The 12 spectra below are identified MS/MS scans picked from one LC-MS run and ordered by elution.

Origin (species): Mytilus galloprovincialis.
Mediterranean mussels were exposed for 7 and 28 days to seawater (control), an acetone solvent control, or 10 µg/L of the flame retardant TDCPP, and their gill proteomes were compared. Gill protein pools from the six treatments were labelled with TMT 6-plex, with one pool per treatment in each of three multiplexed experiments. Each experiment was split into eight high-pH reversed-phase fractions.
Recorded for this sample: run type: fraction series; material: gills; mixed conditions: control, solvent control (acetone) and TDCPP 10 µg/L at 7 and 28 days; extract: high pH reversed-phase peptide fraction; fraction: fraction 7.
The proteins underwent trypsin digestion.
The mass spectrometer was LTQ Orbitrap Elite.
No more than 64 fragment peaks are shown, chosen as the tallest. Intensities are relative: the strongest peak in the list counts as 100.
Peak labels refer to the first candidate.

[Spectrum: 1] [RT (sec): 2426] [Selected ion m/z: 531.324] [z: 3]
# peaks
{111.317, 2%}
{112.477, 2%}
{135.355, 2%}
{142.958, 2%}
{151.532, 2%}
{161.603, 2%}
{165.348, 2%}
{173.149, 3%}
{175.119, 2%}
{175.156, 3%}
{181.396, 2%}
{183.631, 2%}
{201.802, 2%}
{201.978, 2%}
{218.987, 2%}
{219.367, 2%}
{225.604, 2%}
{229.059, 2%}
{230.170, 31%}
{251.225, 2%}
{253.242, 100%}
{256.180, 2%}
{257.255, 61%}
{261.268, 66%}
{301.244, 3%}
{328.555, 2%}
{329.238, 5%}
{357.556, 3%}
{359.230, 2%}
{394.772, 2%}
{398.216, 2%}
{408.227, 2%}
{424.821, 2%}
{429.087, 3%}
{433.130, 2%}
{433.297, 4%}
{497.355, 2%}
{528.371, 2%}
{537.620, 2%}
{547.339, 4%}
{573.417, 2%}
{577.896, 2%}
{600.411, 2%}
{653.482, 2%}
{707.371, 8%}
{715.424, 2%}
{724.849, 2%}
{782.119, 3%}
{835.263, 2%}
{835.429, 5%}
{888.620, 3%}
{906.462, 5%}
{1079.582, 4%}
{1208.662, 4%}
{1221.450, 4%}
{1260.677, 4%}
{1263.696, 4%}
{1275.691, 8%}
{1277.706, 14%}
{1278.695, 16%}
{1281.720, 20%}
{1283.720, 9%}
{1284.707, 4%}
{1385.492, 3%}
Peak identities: 433.297 (y2+ +GK(+229.16)) | 547.339 (y3+ +N) | 707.371 (y4+ +C(+57.02)) | 835.429 (y5+ +Q) | 906.462 (y6+ +A) | 329.238 (b1+ +(+229.16)-V) | 301.244 (a1+) | 230.170 (cleaved tag)
What it could be:
- (+229.16)-VK(+229.16)AQC(+57.02)NGK(+229.16), 0.90
PTMs: a TMT 6/10/11-plex tag on the N-terminus, a TMT 6/10/11-plex tag on K2, carbamidomethylation on C5 and a TMT 6/10/11-plex tag on K8
Monoisotopic mass: 1590.9484 Da
Share of listed intensity explained: 14%
From protein: SUEL-type lectin domain-containing protein (MGAL_10B065918, A0A8B6CG91)

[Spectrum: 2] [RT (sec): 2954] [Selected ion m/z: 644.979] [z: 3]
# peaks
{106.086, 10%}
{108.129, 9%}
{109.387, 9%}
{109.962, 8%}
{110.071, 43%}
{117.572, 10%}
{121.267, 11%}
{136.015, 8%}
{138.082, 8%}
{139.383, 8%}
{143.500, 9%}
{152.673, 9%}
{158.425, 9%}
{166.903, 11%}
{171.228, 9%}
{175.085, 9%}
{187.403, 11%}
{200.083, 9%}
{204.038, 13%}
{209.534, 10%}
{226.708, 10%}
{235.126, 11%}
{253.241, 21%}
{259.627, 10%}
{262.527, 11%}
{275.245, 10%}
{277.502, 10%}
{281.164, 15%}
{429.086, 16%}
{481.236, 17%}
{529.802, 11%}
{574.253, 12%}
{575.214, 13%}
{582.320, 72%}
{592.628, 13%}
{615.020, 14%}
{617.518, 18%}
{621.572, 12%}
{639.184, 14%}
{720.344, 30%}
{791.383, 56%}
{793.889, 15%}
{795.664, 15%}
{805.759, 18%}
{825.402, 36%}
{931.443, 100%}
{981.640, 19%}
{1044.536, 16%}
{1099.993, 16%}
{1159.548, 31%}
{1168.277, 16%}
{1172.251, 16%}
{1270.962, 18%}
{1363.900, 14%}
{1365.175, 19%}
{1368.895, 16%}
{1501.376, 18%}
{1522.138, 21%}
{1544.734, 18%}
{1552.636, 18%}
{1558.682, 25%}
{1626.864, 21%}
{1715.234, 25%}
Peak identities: 720.344 (y6+) | 791.383 (y7+ +A) | 582.320 (b3+ +(+229.16)-SQH) | 825.402 (b5+ +QD) | 931.443 (y9-CH4SO+) | 1159.548 (y11-CH4SO+) | 110.071 (imm H)
What it could be:
- (+229.16)-SQHQDLGM(+15.99)AGSC(+57.02)LQR, 0.90
PTMs: a TMT 6/10/11-plex tag on the N-terminus, oxidation on M8 and carbamidomethylation on C12
Monoisotopic mass: 1931.9145 Da
Share of listed intensity explained: 32%
From protein: Collagen, type IV, alpha (MGAL_10B042321, A0A8B6CLB1)

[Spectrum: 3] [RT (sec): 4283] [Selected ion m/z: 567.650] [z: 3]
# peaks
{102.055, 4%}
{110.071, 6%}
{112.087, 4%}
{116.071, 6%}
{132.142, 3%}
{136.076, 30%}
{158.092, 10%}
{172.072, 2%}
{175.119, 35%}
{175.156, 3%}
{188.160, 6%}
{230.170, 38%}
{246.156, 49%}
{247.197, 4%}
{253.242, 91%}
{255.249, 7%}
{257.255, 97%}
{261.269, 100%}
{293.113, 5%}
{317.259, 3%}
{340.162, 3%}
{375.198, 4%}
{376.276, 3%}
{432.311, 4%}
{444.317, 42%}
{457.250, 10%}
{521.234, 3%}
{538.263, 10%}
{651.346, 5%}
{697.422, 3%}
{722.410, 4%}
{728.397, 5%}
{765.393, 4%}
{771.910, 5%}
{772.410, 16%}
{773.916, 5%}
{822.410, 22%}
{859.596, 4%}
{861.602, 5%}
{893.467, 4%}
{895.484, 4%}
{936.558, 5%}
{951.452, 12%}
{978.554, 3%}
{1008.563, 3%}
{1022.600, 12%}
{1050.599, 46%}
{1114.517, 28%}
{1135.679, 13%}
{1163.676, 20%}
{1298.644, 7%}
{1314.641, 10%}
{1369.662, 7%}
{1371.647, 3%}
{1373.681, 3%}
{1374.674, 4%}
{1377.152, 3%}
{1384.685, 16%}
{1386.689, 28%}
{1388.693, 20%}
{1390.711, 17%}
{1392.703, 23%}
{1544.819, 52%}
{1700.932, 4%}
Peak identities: 175.119 (y1+ +R) | 246.156 (y2+ +A) | 375.198 (y3+ +E) | 538.263 (y4+ +Y) | 651.346 (y5+ +L) | 765.393 (y6+ +N) | 822.410 (y7+ +G) | 951.452 (y8+ +E) | 1114.517 (y9+ +Y) | 936.558 (b4+) | 1050.599 (b5+ +N) | 1163.676 (b6+ +L) | 728.397 (b8++ +YE) | 158.092 (y1-NH3+) | 521.234 (y4-NH3+) | 1022.600 (a5+) | 1700.932 (parent+) | 102.055 (imm E) | 112.087 (imm R-NH3) | 136.076 (imm Y) | 230.170 (cleaved tag)
What it could be:
- (+229.16)-K(+229.16)YEGNLYEAR, 0.99
PTMs: a TMT 6/10/11-plex tag on the N-terminus and a TMT 6/10/11-plex tag on K1
Monoisotopic mass: 1699.9299 Da
Share of listed intensity explained: 35%
From protein: Myosin heavy chain (MGAL_10B062845, A0A8B6EPW8)

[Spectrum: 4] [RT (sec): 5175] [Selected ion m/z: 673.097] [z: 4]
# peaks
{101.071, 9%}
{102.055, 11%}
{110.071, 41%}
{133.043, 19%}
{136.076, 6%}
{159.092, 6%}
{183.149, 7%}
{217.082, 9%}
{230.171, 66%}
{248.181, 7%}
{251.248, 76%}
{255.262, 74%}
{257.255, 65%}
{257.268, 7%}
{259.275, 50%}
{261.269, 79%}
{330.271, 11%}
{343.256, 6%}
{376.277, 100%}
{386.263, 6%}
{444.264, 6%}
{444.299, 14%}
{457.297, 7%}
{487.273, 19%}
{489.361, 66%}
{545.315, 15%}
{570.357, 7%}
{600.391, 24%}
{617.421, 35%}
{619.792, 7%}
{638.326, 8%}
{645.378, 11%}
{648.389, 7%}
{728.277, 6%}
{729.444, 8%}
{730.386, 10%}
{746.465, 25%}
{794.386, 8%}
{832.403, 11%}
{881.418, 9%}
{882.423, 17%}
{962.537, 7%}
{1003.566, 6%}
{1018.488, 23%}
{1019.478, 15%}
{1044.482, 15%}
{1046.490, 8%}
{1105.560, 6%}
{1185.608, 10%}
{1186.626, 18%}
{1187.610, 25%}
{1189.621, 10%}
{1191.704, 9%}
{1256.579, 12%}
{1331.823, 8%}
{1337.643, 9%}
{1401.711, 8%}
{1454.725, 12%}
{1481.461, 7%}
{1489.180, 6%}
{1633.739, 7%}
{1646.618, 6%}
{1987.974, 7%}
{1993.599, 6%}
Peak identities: 376.277 (y1+ +K(+229.16)) | 489.361 (y2+ +L) | 617.421 (y3+ +Q) | 746.465 (y4+ +E) | 962.537 (y6+ +SE) | 487.273 (b3+ +(+229.16)-AAD) | 794.386 (b6+ +YSG) | 881.418 (b7+ +S) | 1018.488 (b8+ +H) | 1256.579 (b10+ +HT) | 1454.725 (b12+ +VV) | 600.391 (y3-NH3+) | 729.444 (y4-NH3+) | 619.792 (b10-H2O++) | 1337.643 (b11-H2O+) | 101.071 (imm Q) | 102.055 (imm E) | 110.071 (imm H) | 133.043 (imm C(cam)) | 136.076 (imm Y) | 230.171 (cleaved tag)
What it could be:
- (+229.16)-AADYSGSHHTVVIC(+57.02)SEEQLK(+229.16), 0.99
PTMs: a TMT 6/10/11-plex tag on the N-terminus, carbamidomethylation on C14 and a TMT 6/10/11-plex tag on K20
Monoisotopic mass: 2688.3583 Da
Share of listed intensity explained: 42%
From protein: Lethal(2) giant larvae protein (MGAL_10B072131, A0A8B6C4P6)

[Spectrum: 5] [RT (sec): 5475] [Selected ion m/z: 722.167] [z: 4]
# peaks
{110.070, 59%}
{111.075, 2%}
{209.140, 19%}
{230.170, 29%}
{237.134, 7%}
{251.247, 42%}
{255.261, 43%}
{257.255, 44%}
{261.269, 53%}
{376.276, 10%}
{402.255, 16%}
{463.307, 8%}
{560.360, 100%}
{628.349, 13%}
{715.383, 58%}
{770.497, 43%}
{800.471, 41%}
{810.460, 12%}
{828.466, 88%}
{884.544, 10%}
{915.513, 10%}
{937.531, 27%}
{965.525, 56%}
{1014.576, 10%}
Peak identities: 376.276 (y1+ +K(+229.16)) | 463.307 (y2+ +S) | 560.360 (y3+ +P) | 770.497 (y5+ +PL) | 884.544 (y6+ +N) | 402.255 (b2+ +(+229.16)-AT) | 628.349 (b4+ +PE) | 715.383 (b5+ +S) | 828.466 (b6+ +L) | 965.525 (b7+ +H) | 810.460 (b6-H2O+) | 800.471 (a6+) | 937.531 (a7+) | 209.140 (int HV-CO) | 237.134 (int HV) | 110.070 (imm H) | 230.170 (cleaved tag) | 111.075 (imm H 13C)
What it could be:
- (+229.16)-ATPESLHHVQTDVK(+229.16)NPLPSK(+229.16), 0.99
PTMs: a TMT 6/10/11-plex tag on the N-terminus, a TMT 6/10/11-plex tag on K14 and a TMT 6/10/11-plex tag on K20
Monoisotopic mass: 2884.6379 Da
Share of listed intensity explained: 75%

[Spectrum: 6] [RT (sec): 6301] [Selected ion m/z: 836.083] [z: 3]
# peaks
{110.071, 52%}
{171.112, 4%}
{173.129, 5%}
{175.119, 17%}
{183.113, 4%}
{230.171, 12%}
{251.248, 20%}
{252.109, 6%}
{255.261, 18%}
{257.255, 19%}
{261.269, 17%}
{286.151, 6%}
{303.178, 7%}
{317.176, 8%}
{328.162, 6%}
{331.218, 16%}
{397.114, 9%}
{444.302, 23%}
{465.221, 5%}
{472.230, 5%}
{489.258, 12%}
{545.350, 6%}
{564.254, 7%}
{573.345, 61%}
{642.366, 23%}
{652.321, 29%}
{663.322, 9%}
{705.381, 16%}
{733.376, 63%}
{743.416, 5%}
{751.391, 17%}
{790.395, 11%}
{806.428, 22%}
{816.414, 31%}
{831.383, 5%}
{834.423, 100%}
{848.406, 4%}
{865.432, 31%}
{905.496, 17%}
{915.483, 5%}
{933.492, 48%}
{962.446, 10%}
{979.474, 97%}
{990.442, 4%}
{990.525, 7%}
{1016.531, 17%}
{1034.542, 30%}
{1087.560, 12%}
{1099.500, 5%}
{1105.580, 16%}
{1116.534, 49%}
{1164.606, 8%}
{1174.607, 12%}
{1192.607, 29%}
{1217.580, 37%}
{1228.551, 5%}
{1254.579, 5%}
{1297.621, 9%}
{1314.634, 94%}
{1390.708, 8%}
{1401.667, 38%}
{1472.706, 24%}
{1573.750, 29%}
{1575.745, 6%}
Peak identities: 175.119 (y1+ +R) | 303.178 (y2+ +Q) | 489.258 (y3+ +W) | 652.321 (y4+ +Y) | 751.391 (y5+ +V) | 865.432 (y6+ +N) | 979.474 (y7+ +N) | 1116.534 (y8+ +H) | 1217.580 (y9+ +T) | 1314.634 (y10+ +P) | 1401.667 (y11+ +S) | 1472.706 (y12+ +A) | 1573.750 (y13+ +T) | 331.218 (b1+ +(+229.16)-T) | 444.302 (b2+ +L) | 573.345 (b3+ +E) | 733.376 (b4+ +C(+57.02)) | 834.423 (b5+ +T) | 933.492 (b6+ +V) | 1034.542 (b7+ +T) | 1105.580 (b8+ +A) | 1192.607 (b9+ +S) | 1390.708 (b11+ +PT) | 286.151 (y2-NH3+) | 472.230 (y3-NH3+) | 848.406 (y6-NH3+) | 962.446 (y7-NH3+) | 1099.500 (y8-NH3+) | 816.414 (b5-H2O+) | 915.483 (b6-H2O+) | 1016.531 (b7-H2O+) | 1087.560 (b8-H2O+) | 1174.607 (b9-H2O+) | 545.350 (a3+) | 705.381 (a4+) | 806.428 (a5+) | 905.496 (a6+) | 252.109 (int HN) | 328.162 (int NNV) | 465.221 (int HNNV) | 564.254 (int PTHNN) | 663.322 (int PTHNNV) | 110.071 (imm H) | 230.171 (cleaved tag)
What it could be:
- (+229.16)-TLEC(+57.02)TVTASPTHNNVYWQR, 0.99
PTMs: a TMT 6/10/11-plex tag on the N-terminus and carbamidomethylation on C4
Monoisotopic mass: 2505.2273 Da
Share of listed intensity explained: 86%
From protein: Hemicentin (MGAL_10B039176, A0A8B6HCL2)

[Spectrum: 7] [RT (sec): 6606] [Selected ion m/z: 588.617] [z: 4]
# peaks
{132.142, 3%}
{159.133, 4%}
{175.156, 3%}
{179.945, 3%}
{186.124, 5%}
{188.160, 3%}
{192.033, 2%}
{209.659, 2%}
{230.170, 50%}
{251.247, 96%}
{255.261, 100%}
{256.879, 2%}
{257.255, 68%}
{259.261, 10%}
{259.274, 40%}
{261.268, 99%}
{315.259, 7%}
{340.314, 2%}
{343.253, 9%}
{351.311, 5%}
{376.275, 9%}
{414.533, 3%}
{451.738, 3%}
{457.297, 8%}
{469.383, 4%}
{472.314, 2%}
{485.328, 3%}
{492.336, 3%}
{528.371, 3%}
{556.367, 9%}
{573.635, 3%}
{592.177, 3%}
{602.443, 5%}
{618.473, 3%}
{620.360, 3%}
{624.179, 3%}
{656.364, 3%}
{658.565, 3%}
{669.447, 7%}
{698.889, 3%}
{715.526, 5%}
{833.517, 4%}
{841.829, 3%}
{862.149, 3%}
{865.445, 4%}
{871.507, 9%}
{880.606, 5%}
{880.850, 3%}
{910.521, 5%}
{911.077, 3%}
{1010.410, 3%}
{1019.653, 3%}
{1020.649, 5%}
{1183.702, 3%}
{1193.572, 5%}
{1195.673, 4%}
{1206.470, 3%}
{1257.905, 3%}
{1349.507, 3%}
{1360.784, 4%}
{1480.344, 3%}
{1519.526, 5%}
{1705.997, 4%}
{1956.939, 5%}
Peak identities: 376.275 (y1+ +K(+229.16)) | 880.606 (y3+ +FK(+229.16)) | 343.253 (b1+ +(+229.16)-I) | 457.297 (b2+ +N) | 556.367 (b3+ +V) | 669.447 (b4+ +I) | 871.507 (b6+ +SD) | 715.526 (y2-H2O+) | 315.259 (a1+) | 528.371 (a3+) | 230.170 (cleaved tag)
What it could be:
- (+229.16)-INVISDK(+229.16)NEFK(+229.16)K(+229.16), 0.90
PTMs: a TMT 6/10/11-plex tag on the N-terminus, a TMT 6/10/11-plex tag on K7, a TMT 6/10/11-plex tag on K11 and a TMT 6/10/11-plex tag on K12
Monoisotopic mass: 2350.4396 Da
Share of listed intensity explained: 17%

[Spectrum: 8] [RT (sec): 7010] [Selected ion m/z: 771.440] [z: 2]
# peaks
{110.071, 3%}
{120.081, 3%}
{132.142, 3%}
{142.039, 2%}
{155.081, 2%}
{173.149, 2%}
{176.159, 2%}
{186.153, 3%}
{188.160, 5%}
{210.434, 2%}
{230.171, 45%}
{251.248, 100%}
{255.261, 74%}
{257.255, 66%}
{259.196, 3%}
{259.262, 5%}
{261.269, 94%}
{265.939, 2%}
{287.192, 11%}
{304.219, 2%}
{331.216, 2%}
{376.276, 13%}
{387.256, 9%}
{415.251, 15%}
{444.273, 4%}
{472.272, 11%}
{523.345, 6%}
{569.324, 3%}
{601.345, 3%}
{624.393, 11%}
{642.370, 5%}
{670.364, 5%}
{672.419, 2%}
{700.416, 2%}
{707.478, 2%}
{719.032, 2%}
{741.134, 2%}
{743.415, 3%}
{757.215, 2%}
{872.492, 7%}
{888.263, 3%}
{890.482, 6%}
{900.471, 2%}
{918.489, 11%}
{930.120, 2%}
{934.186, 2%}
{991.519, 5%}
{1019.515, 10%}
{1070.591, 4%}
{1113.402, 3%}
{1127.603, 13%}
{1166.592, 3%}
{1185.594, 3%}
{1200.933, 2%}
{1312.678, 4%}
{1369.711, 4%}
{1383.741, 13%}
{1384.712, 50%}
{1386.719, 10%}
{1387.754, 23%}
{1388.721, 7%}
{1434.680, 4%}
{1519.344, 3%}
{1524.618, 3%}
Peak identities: 376.276 (y1+ +K(+229.16)) | 523.345 (y2+ +F) | 624.393 (y3+ +T) | 287.192 (b1+ +(+229.16)-G) | 415.251 (b2+ +Q) | 472.272 (b3+ +G) | 569.324 (b4+ +P) | 918.489 (b7+ +TTF) | 900.471 (b7-H2O+) | 259.196 (a1+) | 387.256 (a2+) | 444.273 (a3+) | 120.081 (imm F) | 230.171 (cleaved tag)
What it could be:
- (+229.16)-GQGPTTFTFK(+229.16), 0.99
PTMs: a TMT 6/10/11-plex tag on the N-terminus and a TMT 6/10/11-plex tag on K10
Monoisotopic mass: 1540.8655 Da
Share of listed intensity explained: 20%
From protein: PLAT domain-containing protein (MGAL_10B034120, A0A8B6ER29)

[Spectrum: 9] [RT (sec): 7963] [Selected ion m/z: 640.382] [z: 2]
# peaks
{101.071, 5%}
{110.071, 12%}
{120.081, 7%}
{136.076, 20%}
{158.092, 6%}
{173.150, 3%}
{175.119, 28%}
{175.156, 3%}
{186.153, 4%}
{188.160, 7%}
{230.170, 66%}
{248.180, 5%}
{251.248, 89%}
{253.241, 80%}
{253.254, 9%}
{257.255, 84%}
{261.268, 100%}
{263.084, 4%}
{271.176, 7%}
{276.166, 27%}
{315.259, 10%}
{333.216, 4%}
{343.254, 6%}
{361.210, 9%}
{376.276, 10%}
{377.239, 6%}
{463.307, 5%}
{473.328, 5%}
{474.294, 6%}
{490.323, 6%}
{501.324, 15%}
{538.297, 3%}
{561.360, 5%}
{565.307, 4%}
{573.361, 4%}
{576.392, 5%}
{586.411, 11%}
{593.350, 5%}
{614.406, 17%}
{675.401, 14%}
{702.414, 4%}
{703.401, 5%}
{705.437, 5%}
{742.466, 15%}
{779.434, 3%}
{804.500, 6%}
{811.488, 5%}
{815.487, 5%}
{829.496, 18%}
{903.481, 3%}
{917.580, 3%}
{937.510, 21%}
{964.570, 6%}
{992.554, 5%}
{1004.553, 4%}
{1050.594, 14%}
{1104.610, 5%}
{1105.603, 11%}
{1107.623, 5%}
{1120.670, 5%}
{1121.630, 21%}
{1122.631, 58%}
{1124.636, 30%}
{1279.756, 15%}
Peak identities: 175.119 (y1+ +R) | 538.297 (y4+ +SYI) | 779.434 (y6+ +IQ) | 937.510 (y8+ +GT) | 343.254 (b1+ +(+229.16)-L) | 501.324 (b3+ +GT) | 614.406 (b4+ +I) | 742.466 (b5+ +Q) | 829.496 (b6+ +S) | 992.554 (b7+ +Y) | 158.092 (y1-NH3+) | 271.176 (y2-NH3+) | 811.488 (b6-H2O+) | 315.259 (a1+) | 473.328 (a3+) | 586.411 (a4+) | 964.570 (a7+) | 1279.756 (parent+) | 101.071 (imm Q) | 136.076 (imm Y) | 230.170 (cleaved tag)
What it could be:
- (+229.16)-LGTIQSYIR, 0.99
PTMs: a TMT 6/10/11-plex tag on the N-terminus
Monoisotopic mass: 1278.7499 Da
Share of listed intensity explained: 29%
From protein: Protein sleepless (MGAL_10B028685, A0A8B6FX44)

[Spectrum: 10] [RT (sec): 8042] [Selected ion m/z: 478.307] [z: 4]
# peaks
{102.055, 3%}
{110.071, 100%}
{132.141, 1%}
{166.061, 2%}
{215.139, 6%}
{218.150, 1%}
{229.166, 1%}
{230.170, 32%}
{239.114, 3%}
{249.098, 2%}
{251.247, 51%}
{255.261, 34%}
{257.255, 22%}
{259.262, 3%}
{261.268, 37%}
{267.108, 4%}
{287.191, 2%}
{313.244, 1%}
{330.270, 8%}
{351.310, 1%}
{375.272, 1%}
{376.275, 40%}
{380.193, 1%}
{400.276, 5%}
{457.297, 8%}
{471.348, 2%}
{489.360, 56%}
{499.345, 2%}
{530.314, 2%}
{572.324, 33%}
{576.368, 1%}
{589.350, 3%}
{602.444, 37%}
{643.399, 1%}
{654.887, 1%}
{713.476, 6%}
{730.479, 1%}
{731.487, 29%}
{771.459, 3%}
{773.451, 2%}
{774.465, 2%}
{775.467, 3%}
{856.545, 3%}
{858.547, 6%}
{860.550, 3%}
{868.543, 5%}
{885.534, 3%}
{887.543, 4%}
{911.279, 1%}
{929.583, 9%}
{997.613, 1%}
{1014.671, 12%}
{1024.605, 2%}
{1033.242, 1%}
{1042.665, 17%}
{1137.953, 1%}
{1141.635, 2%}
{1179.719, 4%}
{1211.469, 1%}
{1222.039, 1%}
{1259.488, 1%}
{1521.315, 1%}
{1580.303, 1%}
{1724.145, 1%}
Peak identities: 376.275 (y1+ +K(+229.16)) | 489.360 (y2+ +L) | 602.444 (y3+ +L) | 731.487 (y4+ +E) | 868.543 (y5+ +H) | 287.191 (b1+ +(+229.16)-G) | 400.276 (b2+ +L) | 457.297 (b3+ +G) | 572.324 (b4+ +D) | 929.583 (b5+ +K(+229.16)) | 1042.665 (b6+ +L) | 1179.719 (b7+ +H) | 654.887 (b8++ +E) | 471.348 (y2-H2O+) | 713.476 (y4-H2O+) | 1014.671 (a6+) | 239.114 (int HE-CO) | 249.098 (int HE-H2O) | 267.108 (int HE) | 380.193 (int LHE) | 530.314 (int GDK(+229.16)) | 643.399 (int LGDK(+229.16)) | 102.055 (imm E) | 110.071 (imm H) | 230.170 (cleaved tag)
What it could be:
- (+229.16)-GLGDK(+229.16)LHELLK(+229.16), 0.99
PTMs: a TMT 6/10/11-plex tag on the N-terminus, a TMT 6/10/11-plex tag on K5 and a TMT 6/10/11-plex tag on K11
Monoisotopic mass: 1909.1969 Da
Share of listed intensity explained: 65%
From protein: Dynein heavy chain, axonemal (MGAL_10B063050, A0A8B6DPS1)

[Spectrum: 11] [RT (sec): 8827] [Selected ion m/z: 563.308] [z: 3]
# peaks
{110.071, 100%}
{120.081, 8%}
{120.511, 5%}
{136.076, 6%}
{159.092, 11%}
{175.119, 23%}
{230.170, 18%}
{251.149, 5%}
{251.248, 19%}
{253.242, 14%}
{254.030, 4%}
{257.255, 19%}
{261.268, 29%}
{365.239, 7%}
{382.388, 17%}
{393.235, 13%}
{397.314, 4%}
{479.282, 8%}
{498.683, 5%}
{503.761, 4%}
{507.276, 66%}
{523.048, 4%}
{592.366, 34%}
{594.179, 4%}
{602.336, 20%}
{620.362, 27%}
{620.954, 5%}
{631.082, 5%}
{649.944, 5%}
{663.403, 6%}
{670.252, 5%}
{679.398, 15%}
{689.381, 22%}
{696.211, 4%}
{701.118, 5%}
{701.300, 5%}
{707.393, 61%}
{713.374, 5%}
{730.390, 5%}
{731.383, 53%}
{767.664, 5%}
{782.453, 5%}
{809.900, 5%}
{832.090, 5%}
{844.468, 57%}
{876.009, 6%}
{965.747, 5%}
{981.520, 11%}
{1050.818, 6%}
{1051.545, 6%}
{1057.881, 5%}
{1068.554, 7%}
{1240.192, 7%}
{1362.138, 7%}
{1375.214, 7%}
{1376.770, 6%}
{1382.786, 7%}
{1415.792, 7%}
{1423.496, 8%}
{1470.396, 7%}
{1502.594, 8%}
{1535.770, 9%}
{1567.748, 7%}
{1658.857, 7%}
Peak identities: 175.119 (y1+ +R) | 602.336 (y4+ +QWL) | 731.383 (y5+ +E) | 981.520 (y7+ +HL) | 1068.554 (y8+ +S) | 393.235 (b1+ +(+229.16)-Y) | 507.276 (b2+ +N) | 620.362 (b3+ +L) | 707.393 (b4+ +S) | 713.374 (y5-H2O+) | 1051.545 (y8-NH3+) | 689.381 (b4-H2O+) | 365.239 (a1+) | 479.282 (a2+) | 592.366 (a3+) | 679.398 (a4+) | 251.149 (int HL) | 110.071 (imm H) | 136.076 (imm Y) | 159.092 (imm W) | 230.170 (cleaved tag)
What it could be:
- (+229.16)-YNLSHLEQWLR, 0.99
PTMs: a TMT 6/10/11-plex tag on the N-terminus
Monoisotopic mass: 1686.9045 Da
Share of listed intensity explained: 58%

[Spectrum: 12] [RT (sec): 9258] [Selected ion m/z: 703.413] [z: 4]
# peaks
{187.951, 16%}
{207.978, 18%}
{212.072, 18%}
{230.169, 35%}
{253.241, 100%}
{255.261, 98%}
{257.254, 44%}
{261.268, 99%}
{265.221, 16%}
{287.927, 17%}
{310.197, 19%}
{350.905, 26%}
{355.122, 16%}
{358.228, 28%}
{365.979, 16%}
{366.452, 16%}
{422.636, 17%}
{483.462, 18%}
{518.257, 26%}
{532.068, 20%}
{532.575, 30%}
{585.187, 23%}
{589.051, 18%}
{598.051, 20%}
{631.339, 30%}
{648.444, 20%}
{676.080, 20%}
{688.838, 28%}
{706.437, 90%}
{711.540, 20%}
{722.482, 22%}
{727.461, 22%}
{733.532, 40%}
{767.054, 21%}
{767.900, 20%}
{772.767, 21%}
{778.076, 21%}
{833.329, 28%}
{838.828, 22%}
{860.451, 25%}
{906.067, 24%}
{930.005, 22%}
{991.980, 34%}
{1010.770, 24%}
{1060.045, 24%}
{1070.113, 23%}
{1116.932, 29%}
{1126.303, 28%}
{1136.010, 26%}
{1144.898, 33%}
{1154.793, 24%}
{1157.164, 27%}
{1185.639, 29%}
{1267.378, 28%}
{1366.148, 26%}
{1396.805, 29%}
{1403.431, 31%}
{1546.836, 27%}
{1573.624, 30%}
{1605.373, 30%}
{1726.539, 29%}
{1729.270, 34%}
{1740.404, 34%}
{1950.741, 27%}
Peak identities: 733.532 (y2+ +K(+229.16)K(+229.16)) | 358.228 (b1+ +(+229.16)-Q) | 518.257 (b2+ +C(+57.02)) | 631.339 (b3+ +L) | 860.451 (b5+ +TQ) | 230.169 (cleaved tag)
What it could be:
- (+229.16)-QC(+57.02)LTQELFDQLK(+229.16)DK(+229.16)K(+229.16), 0.90
PTMs: a TMT 6/10/11-plex tag on the N-terminus, carbamidomethylation on C2, a TMT 6/10/11-plex tag on K12, a TMT 6/10/11-plex tag on K14 and a TMT 6/10/11-plex tag on K15
Monoisotopic mass: 2809.6183 Da
Share of listed intensity explained: 10%
From protein: Arginine kinase (MGAL_10B039074, A0A8B6G3L2)